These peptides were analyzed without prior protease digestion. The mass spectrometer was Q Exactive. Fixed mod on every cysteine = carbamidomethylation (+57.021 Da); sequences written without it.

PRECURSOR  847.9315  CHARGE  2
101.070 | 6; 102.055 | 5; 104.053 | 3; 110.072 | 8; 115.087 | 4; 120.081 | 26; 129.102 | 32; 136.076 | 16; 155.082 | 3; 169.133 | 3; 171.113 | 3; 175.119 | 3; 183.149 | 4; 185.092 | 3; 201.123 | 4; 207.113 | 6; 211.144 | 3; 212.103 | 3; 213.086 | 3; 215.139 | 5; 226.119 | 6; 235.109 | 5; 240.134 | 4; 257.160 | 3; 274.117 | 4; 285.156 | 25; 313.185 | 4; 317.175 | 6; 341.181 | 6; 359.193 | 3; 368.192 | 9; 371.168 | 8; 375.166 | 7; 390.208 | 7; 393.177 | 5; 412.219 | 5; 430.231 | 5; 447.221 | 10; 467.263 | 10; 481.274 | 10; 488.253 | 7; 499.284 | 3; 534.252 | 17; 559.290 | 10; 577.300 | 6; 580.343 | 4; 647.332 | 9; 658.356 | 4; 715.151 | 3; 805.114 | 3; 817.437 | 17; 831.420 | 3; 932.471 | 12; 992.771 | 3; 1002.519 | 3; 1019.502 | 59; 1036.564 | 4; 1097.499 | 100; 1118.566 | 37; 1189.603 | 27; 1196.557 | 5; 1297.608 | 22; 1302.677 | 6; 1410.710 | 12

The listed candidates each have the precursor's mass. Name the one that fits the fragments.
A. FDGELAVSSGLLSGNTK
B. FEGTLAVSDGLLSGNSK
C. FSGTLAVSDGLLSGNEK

FSGTLAVSDGLLSGNEK, option C.

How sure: confident
Peak assignments: 102.055 = imm(E); 120.081 = imm(F); 129.102 = y(1)-H2O; 171.113 = int(AV); 201.123 = int(LS); 207.113 = a(2); 215.139 = int(TL); 235.109 = b(2); 274.117 = b(3)-H2O; 359.193 = int(SGTL); 375.166 = b(4)-H2O; 393.177 = b(4); 447.221 = y(4); 488.253 = b(5)-H2O; 534.252 = y(5); 559.290 = b(6)-H2O; 577.300 = b(6); 647.332 = y(6); 658.356 = b(7)-H2O; 817.437 = y(8); 932.471 = y(9); 1019.502 = y(10); 1118.566 = y(11); 1189.603 = y(12); 1302.677 = y(13)